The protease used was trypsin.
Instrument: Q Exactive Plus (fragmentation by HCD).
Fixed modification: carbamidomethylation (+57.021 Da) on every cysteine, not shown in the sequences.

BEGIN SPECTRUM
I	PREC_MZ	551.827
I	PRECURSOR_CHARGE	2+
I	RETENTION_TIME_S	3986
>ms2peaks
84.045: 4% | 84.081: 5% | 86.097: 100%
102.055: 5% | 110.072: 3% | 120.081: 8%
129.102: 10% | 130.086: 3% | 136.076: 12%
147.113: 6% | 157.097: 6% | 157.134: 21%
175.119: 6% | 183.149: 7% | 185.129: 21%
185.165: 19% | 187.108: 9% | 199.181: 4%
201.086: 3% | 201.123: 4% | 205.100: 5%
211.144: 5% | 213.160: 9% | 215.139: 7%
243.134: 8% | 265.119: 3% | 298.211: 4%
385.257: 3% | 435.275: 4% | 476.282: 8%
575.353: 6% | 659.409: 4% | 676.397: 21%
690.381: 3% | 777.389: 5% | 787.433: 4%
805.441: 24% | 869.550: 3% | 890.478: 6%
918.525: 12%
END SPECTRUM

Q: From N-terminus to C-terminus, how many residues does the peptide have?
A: 10 residues.

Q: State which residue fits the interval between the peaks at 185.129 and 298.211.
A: The peaks are 113.082 apart, matching leucine or isoleucine (L/I) with residue mass 113.084.

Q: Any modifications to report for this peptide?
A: No modification to report.

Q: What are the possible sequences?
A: ALIETVTSLR
How sure: 0.99

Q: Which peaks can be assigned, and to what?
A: 86.097: imm(L/I), 805.441: y7+, 157.134: a2+, 185.129: b2+, 676.397: y6+, 918.525: y8+, 243.134: IE internal, 476.282: y4+, 215.139: IE-CO internal, 575.353: y5+, 175.119: y1+, 102.055: imm(E), 298.211: b3+, 787.433: y7-H2O+, 84.045: imm(E-H2O), 201.123: TV internal

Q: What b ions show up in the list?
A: b2 and b3.

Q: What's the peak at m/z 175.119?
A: That's y1+ at m/z 175.119, in other words the last residue (R), charge 1+.

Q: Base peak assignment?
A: The peak at m/z 86.097 is imm(L/I): the immonium ion of leucine or isoleucine.